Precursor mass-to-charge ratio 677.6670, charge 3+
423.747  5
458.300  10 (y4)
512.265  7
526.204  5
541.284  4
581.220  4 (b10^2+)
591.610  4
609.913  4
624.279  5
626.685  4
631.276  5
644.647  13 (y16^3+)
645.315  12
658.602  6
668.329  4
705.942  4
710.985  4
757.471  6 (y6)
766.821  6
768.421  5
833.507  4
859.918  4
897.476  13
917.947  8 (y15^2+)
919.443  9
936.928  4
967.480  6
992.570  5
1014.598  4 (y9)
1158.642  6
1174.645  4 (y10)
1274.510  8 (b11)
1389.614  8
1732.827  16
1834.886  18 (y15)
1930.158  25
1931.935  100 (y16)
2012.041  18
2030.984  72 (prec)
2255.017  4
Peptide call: VPTFC(cam)DHC(cam)GSLLWGLLR (90%)
Modifications: carbamidomethylation on C5 and carbamidomethylation on C8; Calculated monoisotopic mass: 2029.9866 Da; Explained intensity: 55%; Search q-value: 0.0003; Organism: Mus musculus; Measured neutral mass: 2029.979 Da

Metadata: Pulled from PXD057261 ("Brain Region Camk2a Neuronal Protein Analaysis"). The sample is from Mus musculus. Brain tissue sonicated in urea/SDS lysis buffer, lipid and nucleic acid removal, pre-clearing, enrichment of azide-labelled proteins on DBCO agarose beads, digestion, desalting; nanoElute C18 25 cm, 32 min gradient, timsTOF Pro DDA-PASEF. Sample details: extract: BONCAT-labelled protein enrichment (DBCO beads). The proteins were cleaved with trypsin. The experiment used timsTOF Pro as its mass spectrometer.